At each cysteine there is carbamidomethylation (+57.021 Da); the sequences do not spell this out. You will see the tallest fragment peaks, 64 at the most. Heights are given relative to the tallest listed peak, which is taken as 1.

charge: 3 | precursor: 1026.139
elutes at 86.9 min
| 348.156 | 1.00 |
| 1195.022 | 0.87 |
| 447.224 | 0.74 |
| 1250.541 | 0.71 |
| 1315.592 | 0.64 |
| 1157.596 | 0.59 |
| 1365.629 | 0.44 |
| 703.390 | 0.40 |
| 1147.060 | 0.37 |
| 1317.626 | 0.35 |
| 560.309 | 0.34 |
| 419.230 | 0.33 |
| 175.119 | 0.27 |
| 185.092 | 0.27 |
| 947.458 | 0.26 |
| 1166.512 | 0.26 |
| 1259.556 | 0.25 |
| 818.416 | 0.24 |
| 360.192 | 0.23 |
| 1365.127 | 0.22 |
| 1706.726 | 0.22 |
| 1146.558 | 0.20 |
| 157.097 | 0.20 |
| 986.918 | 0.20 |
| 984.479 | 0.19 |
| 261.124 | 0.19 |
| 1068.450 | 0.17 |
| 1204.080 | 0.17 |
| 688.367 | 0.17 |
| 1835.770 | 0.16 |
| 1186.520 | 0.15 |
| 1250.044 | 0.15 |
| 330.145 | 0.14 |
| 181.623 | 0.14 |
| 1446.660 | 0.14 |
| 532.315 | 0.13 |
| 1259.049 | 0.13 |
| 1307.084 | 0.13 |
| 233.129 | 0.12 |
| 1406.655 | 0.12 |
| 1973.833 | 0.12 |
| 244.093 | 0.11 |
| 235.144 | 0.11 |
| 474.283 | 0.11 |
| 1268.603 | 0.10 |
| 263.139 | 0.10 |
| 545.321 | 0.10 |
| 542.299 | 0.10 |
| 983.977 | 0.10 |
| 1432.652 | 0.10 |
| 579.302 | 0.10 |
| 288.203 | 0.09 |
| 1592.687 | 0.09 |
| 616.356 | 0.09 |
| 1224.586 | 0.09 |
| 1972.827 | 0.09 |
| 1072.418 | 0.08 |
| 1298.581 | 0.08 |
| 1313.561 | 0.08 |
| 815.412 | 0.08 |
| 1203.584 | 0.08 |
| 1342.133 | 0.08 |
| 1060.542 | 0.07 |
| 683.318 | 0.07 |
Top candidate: SPYVLQGPVYHENCDCPLEDSAAWLR, 0.99
Calculated monoisotopic mass: 3075.3855 Da; Share of listed intensity explained: 85%; Backbone bonds with an ion: 23 of 25; Precursor neutral mass: 3075.395 Da
Fragment assignments:
157.097 → a2
175.119 → y1
185.092 → b2
233.129 → PY-CO internal
235.144 → YV-CO internal
244.093 → EN internal
261.124 → PY internal
263.139 → YV internal
288.203 → y2
330.145 → b3-H2O
348.156 → b3
360.192 → PYV internal
419.230 → a4
447.224 → b4
474.283 → y3
532.315 → a5
542.299 → b5-H2O
545.321 → y4
560.309 → b5
579.302 → y10²⁺
616.356 → y5
688.367 → b6
703.390 → y6
818.416 → y7
947.458 → y8
986.918 → y16²⁺
1060.542 → y9
1068.450 → y17²⁺
1157.596 → y10
1166.512 → y19²⁺
1195.022 → y20²⁺
1250.044 → y21-H2O²⁺
1250.541 → y21-NH3²⁺
1259.049 → y21²⁺
1259.556 → y21²⁺ 13C
1307.084 → y22-NH3²⁺
1315.592 → y22²⁺
1317.626 → y11
1365.127 → y23²⁺
1365.629 → y23²⁺ 13C
1432.652 → y12
1446.660 → y24²⁺
1592.687 → y13
1706.726 → y14
1835.770 → y15
1972.827 → y16
1973.833 → y16 13C

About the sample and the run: Taxon: Cricetulus griseus. Conditions of this sample: strain: CHO-K1GS (non-antibody producing); material: cell pellet; medium: CD FortiCHO with 4 mM L-glutamine; treatment: cycloheximide before harvest; dose: 100 µg/ml for 5 min; time: 96 h (exponential phase). Digestion: trypsin. Fragmentation by HCD; spectra measured on Orbitrap Eclipse.